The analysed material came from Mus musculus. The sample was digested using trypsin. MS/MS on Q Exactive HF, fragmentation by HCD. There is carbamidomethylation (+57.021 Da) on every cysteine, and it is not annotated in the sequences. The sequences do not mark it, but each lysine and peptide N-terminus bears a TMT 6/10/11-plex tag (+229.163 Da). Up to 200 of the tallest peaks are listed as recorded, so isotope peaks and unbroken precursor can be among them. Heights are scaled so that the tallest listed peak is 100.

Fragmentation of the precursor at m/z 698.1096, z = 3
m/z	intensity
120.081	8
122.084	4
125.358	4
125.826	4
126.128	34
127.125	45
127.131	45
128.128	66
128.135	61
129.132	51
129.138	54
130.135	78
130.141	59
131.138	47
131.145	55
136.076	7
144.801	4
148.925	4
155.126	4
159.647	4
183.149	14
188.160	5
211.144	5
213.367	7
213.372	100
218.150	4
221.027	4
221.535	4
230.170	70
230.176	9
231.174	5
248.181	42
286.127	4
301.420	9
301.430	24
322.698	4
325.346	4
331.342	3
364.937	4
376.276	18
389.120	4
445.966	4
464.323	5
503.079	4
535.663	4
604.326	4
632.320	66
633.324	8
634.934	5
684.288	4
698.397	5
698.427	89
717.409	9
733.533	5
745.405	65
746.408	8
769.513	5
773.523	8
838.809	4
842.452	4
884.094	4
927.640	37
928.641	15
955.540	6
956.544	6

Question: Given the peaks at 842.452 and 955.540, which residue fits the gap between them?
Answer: The step is 113.088; leucine or isoleucine (L/I) has residue mass 113.084 and matches it.

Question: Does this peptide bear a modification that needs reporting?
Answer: Nope.

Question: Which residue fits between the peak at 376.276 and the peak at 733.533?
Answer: The gap equals 357.257 and corresponds to lysine (K) with a TMT 6/10/11-plex tag, which has a residue mass of 357.258.

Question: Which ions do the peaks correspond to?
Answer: 130.14: reporter ion | 230.17: tag ion | 632.32: b4 | 128.13: reporter ion | 745.41: b5 | 128.14: reporter ion | 130.14: reporter ion | 131.15: reporter ion | 129.14: reporter ion | 129.13: reporter ion | 131.14: reporter ion | 127.13: reporter ion | 127.13: reporter ion | 927.64: y4 | 126.13: reporter ion | 376.28: y1 | 928.64: y4 isotope | 717.41: a5 | 746.41: b5 isotope | 633.32: b4 isotope | 955.54: b7 | 956.54: b7 isotope | 464.32: y4 2+ | 733.53: y2 | 231.17: tag ion isotope | 842.45: b6 | 604.33: a4

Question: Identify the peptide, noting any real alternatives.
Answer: NSSNLPLPLPPKK
Confidence: confident, 99%

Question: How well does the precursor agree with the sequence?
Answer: The calculated m/z equals 698.1081; accordingly, the error equals +2.2 ppm.